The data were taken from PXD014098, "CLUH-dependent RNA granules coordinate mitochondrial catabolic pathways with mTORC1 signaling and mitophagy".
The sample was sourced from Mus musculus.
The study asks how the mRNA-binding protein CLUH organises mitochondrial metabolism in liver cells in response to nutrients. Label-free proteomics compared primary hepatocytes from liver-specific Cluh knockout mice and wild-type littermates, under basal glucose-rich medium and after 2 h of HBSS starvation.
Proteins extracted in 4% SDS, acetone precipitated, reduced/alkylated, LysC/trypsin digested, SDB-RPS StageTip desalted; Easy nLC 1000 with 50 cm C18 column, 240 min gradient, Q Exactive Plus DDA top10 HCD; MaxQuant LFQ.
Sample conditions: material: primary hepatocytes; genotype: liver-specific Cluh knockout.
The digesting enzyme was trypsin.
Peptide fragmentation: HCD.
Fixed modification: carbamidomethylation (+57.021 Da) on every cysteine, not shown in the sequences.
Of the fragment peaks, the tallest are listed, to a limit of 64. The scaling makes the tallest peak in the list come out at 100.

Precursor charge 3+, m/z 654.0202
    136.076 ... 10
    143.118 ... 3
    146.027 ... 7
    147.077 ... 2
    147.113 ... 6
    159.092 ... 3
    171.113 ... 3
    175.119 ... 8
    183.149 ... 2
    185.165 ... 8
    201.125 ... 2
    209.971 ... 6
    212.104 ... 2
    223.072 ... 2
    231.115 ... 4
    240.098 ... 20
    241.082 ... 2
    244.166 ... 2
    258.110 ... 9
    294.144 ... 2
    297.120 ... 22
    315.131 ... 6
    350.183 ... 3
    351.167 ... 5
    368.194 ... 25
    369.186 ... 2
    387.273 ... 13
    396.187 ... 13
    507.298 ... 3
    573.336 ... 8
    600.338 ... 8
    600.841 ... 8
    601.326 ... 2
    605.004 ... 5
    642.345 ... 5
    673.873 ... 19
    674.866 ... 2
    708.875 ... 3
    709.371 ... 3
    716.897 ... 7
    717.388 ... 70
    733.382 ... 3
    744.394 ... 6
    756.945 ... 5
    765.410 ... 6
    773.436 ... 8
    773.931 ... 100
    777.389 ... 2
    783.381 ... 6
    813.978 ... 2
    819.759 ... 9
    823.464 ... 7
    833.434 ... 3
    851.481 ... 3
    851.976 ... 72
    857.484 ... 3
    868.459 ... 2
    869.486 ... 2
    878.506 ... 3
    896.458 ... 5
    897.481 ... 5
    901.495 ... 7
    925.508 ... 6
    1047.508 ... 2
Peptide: EQGVLSFWRGNLAN[Deamidated]VIR
P(correct): 0.98
Mass error: +3.1 ppm; Bonds covered: 11 of 16; Residues whose order the peaks leave open: E1-Q2, G10-L12, A13-N14, V15-I16
Peak labels:
- 175.119: y1
- 387.273: y3
- 573.336: y5
- 857.484: y8
- 507.298: y9^2
- 600.338: y10^2
- 673.873: y11^2
- 717.388: y12^2
- 773.931: y13^2
- 823.464: y14^2
- 851.976: y15^2
- 258.110: b2
- 315.131: b3
- 708.875: y12-NH3^2
- 765.410: y13-NH3^2
- 240.098: b2-H2O
- 241.082: b2-NH3
- 297.120: b3-H2O
- 396.187: b4-H2O
- 201.125: internal-LS
- 159.092: Imm-W
- 600.841: y10^2 isotope
- 709.371: y12-NH3^2 isotope